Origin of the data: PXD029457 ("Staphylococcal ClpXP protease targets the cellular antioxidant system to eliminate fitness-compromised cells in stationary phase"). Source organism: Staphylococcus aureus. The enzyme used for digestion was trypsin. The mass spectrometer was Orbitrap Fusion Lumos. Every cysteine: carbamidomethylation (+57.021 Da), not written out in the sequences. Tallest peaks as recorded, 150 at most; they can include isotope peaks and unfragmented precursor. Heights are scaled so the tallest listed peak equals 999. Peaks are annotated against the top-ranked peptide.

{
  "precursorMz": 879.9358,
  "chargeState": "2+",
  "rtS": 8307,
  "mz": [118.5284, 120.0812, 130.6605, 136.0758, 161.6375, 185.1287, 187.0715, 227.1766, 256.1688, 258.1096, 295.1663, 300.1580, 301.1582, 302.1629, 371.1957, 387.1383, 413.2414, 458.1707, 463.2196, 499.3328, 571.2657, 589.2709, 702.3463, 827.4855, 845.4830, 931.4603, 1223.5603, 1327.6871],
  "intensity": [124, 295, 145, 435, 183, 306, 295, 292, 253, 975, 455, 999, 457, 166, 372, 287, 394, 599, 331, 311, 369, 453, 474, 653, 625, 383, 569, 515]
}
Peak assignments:
295.17: y2 +LY
187.07: b2 +AD
258.11: b3 +A
371.20: b4 +L
589.27: b6 +SM
702.35: b7 +I
931.46: b10 +GTA
1223.56: b12 +YE
571.27: b6-H2O
185.13: internal AL
256.17: internal AAL
300.16: internal DAL
463.22: internal AYEV
136.08: imm(Y)
301.16: internal DAL 13C
302.16: internal DAL 13C2
Call: ADALSMIGTAYEVAALY - 99%
Mods: none
Chemical formula: C79H123N17O26S
Calculated mass: 1757.8546 Da
Mass error: +1.4 ppm
Explained intensity: 62%
Bond coverage: 8 of 16
Termini: one end was not made by the enzyme
Order taken from the database: A1-D2, S5-M6, G8-A10, Y11-E12, V13-A15, L16-Y17